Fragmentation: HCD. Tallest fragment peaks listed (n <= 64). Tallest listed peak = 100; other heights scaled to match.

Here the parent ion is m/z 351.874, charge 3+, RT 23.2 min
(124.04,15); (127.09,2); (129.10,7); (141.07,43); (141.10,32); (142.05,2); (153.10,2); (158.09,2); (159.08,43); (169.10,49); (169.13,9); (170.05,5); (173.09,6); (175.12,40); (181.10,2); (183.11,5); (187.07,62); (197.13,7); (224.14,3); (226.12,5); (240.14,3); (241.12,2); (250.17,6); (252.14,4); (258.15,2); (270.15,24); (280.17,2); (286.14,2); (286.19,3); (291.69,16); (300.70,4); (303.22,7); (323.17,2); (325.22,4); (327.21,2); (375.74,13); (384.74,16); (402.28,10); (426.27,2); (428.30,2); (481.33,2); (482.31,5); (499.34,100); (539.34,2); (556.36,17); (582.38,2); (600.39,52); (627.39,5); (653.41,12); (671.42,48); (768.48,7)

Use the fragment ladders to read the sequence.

The neutral mass is 1052.600 Da for the 3+ precursor at m/z 351.874.

Stepping through the y ions from the C-terminus, beginning from water plus a proton (19.018):
y1 175.12: +156.10 = R
y2 303.22: +128.10 = K
y3 402.28: +99.06 = V
y4 499.34: +97.06 = P
y5 600.39: +101.05 = T
y6 671.42: +71.03 = A
y7 768.48: +97.06 = P
Last y -> MH+ (whole peptide): 285.13 = a gap consistent with E + R

b fragments, read from the N-terminus, starting with one proton (1.007):
b ion 187.07: +186.06 = a gap consistent with W, or A + D, or E + G
b ion 286.14: +99.07 = V

The steps fix <186.06>VPATPVKR, where a mass stands for residues that they leave open.

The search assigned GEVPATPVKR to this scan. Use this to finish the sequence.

186.06 Da is GE, whose residues add up to 186.064.
The peptide's calculated mass is 1052.598 Da.

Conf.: 99%
What each peak is: 499.34 [y4], 187.07 [b2], 600.39 [y5], 169.10 [PA internal], 671.42 [y6], 159.08 [a2], 175.12 [y1], 141.10 [PA-CO internal], 270.15 [PAT internal], 384.74 [y7²⁺], 291.69 [y5-H2O²⁺], 375.74 [y7-H2O²⁺], 653.41 [y6-H2O], 402.28 [y3], 169.13 [VP-CO internal], 303.22 [y2], 197.13 [VP internal], 768.48 [y7], 173.09 [AT internal], 250.17 [y4²⁺], 482.31 [y4-NH3], 252.14 [PAT-H2O internal], 300.70 [y5²⁺], 325.22 [PVK internal], 286.19 [y2-NH3], 327.21 [y6-H2O²⁺], 286.14 [b3], 582.38 [y5-H2O], 258.15 [a3], 158.09 [y1-NH3], 426.27 [TPVK internal], 481.33 [y4-H2O]